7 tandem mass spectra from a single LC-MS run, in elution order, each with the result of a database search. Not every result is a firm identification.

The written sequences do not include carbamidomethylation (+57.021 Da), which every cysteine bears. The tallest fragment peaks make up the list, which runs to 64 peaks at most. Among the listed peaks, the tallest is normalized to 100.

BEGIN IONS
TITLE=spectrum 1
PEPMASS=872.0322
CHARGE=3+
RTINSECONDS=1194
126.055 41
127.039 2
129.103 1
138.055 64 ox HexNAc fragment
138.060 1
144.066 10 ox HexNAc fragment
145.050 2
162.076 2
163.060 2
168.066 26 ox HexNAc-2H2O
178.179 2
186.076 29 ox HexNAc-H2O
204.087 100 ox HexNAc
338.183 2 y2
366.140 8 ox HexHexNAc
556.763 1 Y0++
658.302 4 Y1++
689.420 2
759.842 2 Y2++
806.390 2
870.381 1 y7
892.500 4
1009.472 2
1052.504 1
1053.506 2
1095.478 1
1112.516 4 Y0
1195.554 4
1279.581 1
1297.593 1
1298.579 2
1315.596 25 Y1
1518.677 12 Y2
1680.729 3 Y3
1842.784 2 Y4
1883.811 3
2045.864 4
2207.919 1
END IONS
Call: KN(+1501.56)ASNMEYR - fairly high, 90%
Chemical formula: C103H168N20O56S; Matched intensity: 78%; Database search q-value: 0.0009

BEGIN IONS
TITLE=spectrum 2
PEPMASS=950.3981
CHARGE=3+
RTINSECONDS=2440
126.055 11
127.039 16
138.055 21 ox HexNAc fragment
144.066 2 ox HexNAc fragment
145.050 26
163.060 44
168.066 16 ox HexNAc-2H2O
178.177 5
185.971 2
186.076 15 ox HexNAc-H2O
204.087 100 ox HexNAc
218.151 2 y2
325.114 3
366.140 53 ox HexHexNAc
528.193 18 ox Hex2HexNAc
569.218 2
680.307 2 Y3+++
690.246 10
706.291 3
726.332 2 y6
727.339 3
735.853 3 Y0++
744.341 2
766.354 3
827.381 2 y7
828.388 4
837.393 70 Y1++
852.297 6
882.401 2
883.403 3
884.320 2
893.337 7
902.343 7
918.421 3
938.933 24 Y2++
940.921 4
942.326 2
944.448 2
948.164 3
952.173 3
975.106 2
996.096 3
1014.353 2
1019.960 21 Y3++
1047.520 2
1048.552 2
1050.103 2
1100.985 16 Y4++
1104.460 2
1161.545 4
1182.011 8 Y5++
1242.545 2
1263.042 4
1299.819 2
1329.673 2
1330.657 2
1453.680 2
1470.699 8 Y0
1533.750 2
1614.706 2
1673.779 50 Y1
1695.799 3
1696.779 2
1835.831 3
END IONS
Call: SVLEN(+1378.48)TTSYEEAK - fairly high, 90%
Chemical formula: C114H185N17O66; Matched intensity: 66%; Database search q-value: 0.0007; Source protein: Acid ceramidase (Asah1, Q9WV54); Residues: 254-266

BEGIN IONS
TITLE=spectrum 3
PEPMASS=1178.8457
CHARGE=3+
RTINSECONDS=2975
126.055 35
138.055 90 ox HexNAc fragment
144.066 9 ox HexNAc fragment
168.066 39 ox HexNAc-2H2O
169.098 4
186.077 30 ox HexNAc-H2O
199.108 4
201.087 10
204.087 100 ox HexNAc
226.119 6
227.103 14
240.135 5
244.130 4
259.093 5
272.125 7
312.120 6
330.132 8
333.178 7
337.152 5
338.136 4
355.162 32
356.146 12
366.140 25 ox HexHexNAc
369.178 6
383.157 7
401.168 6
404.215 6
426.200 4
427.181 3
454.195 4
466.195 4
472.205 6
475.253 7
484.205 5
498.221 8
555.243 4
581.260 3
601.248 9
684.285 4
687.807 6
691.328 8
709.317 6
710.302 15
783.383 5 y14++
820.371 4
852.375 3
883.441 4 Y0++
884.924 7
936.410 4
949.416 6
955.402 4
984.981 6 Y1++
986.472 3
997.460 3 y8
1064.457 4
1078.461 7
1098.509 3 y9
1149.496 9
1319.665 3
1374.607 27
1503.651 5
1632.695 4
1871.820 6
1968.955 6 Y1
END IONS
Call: ISPGKN(+1768.64)ATGMEVGWYR - fairly high, 90%
Chemical formula: C146H232N26O72S; Matched intensity: 46%; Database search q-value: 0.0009

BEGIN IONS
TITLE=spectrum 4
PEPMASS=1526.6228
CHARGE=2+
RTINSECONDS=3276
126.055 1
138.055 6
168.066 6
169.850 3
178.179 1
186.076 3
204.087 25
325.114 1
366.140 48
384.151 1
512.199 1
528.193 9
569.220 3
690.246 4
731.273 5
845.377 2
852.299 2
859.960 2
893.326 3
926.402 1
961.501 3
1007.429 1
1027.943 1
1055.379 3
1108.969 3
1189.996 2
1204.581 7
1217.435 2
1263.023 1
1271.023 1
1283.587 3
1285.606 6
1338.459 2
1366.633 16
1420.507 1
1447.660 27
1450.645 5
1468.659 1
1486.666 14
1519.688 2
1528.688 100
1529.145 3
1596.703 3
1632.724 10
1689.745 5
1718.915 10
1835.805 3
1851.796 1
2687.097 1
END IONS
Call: not identified

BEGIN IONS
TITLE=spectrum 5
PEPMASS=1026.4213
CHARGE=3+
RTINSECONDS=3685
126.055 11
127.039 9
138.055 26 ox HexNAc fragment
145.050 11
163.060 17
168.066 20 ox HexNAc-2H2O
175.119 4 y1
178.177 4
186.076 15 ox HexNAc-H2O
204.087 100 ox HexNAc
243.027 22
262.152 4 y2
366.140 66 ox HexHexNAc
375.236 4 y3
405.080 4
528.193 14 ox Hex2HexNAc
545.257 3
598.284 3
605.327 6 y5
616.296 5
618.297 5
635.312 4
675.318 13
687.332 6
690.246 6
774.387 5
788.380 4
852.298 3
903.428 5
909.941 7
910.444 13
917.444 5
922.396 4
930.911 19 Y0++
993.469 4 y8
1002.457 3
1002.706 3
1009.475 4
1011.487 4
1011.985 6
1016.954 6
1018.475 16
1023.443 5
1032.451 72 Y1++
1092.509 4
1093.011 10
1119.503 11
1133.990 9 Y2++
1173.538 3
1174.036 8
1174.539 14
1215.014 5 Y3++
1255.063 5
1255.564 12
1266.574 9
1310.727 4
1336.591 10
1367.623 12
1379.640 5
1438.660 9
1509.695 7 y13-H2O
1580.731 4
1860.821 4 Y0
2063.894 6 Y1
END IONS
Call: DAM(+15.99)VGN(+1216.42)YTCEVTELSR - fairly high, 90%
Chemical formula: C121H197N23O65S2; Matched intensity: 53%; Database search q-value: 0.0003; Source protein: Leukocyte surface antigen CD47 (Cd47, Q61735); Residues: 104-119

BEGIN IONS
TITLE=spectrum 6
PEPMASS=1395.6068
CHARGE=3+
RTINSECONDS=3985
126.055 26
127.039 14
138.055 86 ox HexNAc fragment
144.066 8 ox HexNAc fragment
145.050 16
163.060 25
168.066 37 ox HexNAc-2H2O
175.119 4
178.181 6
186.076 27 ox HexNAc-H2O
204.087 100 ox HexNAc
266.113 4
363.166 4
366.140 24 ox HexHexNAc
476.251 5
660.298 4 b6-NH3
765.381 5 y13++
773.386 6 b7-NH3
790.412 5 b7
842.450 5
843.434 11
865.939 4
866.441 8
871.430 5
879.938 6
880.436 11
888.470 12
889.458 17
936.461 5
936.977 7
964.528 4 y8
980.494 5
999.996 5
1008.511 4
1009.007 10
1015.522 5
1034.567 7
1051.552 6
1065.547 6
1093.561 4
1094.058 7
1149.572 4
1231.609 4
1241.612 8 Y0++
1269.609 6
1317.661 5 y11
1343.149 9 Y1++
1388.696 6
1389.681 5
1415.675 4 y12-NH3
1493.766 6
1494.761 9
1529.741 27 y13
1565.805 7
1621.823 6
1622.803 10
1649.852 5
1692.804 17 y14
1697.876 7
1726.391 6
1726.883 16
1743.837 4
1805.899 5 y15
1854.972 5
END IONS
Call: AN(+1702.58)YSLQIYPDESHYFHSVALK - fairly high, 90%
Chemical formula: C179H270N30O84; Matched intensity: 51%; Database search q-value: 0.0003; Source protein: A-type potassium channel modulatory protein DPP6 (Dpp6, Q9Z218); Residues: 751-771

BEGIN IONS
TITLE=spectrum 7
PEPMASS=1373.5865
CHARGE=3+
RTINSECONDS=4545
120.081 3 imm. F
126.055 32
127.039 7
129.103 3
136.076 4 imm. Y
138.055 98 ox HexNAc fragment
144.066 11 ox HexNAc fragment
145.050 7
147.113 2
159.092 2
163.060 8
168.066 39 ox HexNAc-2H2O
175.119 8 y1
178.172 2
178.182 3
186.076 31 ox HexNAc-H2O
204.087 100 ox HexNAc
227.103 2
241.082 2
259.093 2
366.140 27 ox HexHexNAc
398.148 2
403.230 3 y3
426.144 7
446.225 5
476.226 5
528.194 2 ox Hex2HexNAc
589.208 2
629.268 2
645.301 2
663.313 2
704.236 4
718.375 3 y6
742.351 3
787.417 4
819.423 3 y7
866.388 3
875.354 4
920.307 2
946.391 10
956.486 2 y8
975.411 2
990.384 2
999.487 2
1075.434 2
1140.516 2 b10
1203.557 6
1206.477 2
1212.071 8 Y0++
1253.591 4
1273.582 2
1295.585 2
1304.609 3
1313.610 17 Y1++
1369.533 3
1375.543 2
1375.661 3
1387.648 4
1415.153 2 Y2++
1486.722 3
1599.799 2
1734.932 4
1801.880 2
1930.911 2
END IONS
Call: GNYDFVEAMIVNNHTSLDVER carrying about 1696 Da of N-glycan of unsettled composition - fairly high, 90%

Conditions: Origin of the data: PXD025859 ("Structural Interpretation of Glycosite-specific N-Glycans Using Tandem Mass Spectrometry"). The proteins were cleaved with trypsin. Precursors were fragmented using HCD; instrument: Orbitrap Fusion Lumos.